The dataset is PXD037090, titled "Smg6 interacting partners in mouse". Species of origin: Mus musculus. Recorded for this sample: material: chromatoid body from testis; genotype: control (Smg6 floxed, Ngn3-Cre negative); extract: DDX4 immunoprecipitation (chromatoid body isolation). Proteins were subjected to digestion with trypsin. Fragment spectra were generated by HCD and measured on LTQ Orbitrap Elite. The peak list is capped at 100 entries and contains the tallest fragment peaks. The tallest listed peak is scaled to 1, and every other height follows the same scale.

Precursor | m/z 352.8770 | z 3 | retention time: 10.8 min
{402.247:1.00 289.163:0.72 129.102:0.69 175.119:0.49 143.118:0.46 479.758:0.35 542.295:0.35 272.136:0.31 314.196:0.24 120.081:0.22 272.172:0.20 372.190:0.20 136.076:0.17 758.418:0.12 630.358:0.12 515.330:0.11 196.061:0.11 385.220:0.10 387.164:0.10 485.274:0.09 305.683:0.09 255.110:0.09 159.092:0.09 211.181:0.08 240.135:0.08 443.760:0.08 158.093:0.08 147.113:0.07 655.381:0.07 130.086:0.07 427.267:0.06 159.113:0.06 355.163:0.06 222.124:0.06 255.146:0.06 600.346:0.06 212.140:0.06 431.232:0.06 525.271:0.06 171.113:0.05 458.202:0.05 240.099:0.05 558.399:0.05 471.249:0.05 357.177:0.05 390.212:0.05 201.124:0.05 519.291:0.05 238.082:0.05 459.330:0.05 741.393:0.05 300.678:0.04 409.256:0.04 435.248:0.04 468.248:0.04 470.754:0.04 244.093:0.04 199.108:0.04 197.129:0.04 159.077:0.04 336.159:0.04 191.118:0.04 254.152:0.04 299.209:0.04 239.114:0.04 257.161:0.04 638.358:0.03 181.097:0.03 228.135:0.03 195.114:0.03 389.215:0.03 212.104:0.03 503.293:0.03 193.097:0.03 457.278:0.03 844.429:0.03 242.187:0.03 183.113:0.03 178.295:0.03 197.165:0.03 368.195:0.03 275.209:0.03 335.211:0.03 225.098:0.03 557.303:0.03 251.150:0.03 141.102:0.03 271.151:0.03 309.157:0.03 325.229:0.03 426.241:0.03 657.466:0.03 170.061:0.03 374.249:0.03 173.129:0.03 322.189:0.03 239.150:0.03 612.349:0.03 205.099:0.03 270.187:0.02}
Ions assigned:
  402.247 y3
  289.163 y2
  175.119 y1
  143.118 a2
  542.295 b5
  272.136 y2-17
  372.190 internal KQD
  758.418 y6
  630.358 y5
  515.330 y4
  385.220 y3-17
  485.274 internal IKQD
  443.760 y7(2+)
  158.093 y1-17
  655.381 b6
  427.267 b4
  525.271 b5-17
  171.113 b2
  357.177 internal QDL
  741.393 y6-17
  409.256 b4-18
  435.248 y7-17(2+)
  244.093 internal QD
  299.209 b3
  257.161 internal KQ
  638.358 b6-17
  228.135 internal IN
  242.187 internal IK
  141.102 b3-18(2+)
  271.151 y2-18
  612.349 y5-18
ID: GIKQDLINR
ID confidence: confident
Competing matches: n/a
PTMs: none; Calculated mass: 1055.6087 Da; Share of listed intensity explained: 51%; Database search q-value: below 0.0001; Protein: SAP domain-containing ribonucleoprotein (Sarnp, Q9D1J3); Protein positions: 29-37; Species: Mus musculus; Observed mass: 1055.609 Da; Order not fixed by the main ion series: G1-I2